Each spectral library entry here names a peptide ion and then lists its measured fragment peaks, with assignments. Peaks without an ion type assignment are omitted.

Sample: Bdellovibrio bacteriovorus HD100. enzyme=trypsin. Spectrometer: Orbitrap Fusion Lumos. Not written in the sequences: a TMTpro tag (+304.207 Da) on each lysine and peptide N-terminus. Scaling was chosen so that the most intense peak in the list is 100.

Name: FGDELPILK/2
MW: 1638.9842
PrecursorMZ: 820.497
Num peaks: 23
305.214 29 tag ion
324.228 3 int(LPI)
424.287 10 a1
451.320 56 y1
452.283 31 b1
509.305 5 b2
564.403 33 y2
624.331 39 b3
677.490 5 y3
725.380 11 a4
753.373 65 b4
774.540 100 y4
811.491 5 precursor-H2O++
848.447 3 b5-H2O
866.457 81 b5
887.623 14 y5
963.508 9 b6
998.660 3 y6-H2O
1016.668 12 y6
1048.602 6 a7
1076.594 23 b7
1188.714 11 y8
1189.681 17 b8
Posterior probability: 0.99

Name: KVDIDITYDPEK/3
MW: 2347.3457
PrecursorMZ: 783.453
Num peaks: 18
305.213 33 tag ion
339.211 6 y3++
451.320 98 y1
476.311 38 b3++
532.851 12 b4++
580.363 9 y2
590.363 64 b5++
646.903 16 b6++
677.415 100 y3
688.423 17 b7-H2O++
697.430 19 b7++
792.443 14 y4
836.475 29 b9++
955.516 6 y5
1056.561 8 y6
1169.637 6 y7
1179.716 10 b5
1671.937 13 b9
Posterior probability: 0.99

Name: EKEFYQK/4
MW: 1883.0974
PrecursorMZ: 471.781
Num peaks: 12
120.081 27 imm(F)
136.075 51 imm(Y)
281.679 5 y2-NH3++
305.213 23 tag ion
433.782 31 b2++
451.319 100 y1
498.304 99 b3++
562.350 24 y2-NH3
571.839 67 b4++
579.378 19 y2
653.364 4 b5++
742.443 5 y3
Posterior probability: 0.99